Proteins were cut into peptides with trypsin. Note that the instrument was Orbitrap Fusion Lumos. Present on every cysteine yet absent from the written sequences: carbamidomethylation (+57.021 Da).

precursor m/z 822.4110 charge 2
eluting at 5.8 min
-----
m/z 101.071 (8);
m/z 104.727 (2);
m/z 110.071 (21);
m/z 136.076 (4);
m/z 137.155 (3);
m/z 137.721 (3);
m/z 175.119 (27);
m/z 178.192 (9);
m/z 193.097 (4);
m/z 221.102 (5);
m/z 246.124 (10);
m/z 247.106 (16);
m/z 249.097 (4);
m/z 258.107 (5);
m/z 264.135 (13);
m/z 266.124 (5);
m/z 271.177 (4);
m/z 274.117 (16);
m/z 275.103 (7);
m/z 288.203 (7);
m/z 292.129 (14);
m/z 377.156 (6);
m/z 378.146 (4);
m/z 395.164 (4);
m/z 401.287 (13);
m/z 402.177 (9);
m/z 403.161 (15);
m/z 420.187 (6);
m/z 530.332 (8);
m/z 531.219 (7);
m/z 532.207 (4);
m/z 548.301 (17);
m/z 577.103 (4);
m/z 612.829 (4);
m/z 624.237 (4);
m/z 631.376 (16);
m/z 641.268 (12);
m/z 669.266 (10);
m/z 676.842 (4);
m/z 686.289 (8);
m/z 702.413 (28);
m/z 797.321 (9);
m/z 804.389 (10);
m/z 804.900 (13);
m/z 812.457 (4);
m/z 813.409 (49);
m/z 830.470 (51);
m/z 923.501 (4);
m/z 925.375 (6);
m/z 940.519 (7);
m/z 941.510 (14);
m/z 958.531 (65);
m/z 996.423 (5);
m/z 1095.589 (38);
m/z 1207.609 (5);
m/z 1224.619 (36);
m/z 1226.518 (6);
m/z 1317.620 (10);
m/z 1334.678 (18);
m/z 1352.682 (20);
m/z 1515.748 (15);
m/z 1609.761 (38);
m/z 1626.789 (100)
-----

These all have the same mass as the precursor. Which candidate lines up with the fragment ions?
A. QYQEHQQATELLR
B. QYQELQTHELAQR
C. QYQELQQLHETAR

A, namely QYQEHQQATELLR. The counts of b and y ions that match are 17 for A, 10 for B and 10 for C.

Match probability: 0.99
Ion assignments: 101.07 is a1, 110.07 is imm H, 136.08 is imm Y, 175.12 is y1, 258.11 is int. QE, 264.14 is a2, 266.12 is int. HQ, 271.18 is y2-NH3, 274.12 is b2-H2O, 275.10 is b2-NH3, 288.20 is y2, 292.13 is b2, 377.16 is int. QEH-H2O, 395.16 is int. QEH, 401.29 is y3, 402.18 is b3-H2O, 403.16 is b3-NH3, 420.19 is b3, 530.33 is y4, 531.22 is b4-H2O, 532.21 is b4-NH3, 548.30 is y9^2, 631.38 is y5, 669.27 is b5-NH3, 676.84 is y11^2, 686.29 is b5, 702.41 is y6, 797.32 is b6-NH3, 812.46 is y7-H2O, 813.41 is prec-H2O^2, 830.47 is y7, 925.38 is b7-NH3, 940.52 is y8-H2O, 941.51 is y8-NH3, 958.53 is y8, 996.42 is b8-NH3, 1095.59 is y9, 1207.61 is y10-NH3, 1224.62 is y10, 1226.52 is b10-NH3, 1334.68 is y11-H2O, 1352.68 is y11, 1515.75 is y12